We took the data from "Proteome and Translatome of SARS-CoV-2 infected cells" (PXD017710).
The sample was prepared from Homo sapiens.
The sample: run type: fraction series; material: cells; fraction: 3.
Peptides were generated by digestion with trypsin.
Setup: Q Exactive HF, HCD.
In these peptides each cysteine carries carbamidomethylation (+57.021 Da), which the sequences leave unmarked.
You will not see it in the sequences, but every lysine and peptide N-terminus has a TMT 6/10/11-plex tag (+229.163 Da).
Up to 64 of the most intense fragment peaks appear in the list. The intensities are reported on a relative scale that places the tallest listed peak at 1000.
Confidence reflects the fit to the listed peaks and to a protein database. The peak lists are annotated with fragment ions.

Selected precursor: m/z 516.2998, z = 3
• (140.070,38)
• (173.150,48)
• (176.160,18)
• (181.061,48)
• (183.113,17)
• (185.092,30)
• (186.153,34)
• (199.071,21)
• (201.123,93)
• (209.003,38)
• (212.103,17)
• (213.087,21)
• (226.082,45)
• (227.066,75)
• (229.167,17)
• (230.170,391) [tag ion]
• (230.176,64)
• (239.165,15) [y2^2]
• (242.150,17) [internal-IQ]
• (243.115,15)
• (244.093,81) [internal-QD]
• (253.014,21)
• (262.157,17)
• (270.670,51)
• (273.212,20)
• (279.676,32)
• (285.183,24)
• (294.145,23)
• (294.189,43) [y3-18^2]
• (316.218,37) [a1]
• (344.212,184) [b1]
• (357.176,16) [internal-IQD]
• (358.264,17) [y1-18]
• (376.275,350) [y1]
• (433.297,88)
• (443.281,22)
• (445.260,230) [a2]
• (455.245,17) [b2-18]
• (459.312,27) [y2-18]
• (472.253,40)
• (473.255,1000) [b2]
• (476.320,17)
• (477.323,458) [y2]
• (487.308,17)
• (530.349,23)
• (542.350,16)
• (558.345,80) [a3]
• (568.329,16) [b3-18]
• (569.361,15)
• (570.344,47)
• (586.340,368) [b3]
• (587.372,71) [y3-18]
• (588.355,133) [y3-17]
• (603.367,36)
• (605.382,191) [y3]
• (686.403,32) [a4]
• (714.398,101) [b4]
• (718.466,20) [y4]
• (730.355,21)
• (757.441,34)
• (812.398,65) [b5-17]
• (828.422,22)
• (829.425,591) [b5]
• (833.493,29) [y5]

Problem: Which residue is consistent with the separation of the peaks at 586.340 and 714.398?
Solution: A residue mass of 128.059, that of glutamine (Q), matches the observed gap of 128.058.

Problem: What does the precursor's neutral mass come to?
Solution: M = (m/z − 1.00728) × 3 = 1545.878 Da.

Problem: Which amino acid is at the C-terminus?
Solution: K = lysine.

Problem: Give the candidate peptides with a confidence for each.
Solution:
- NEIQDLQTK [near certain]

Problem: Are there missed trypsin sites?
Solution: No, none.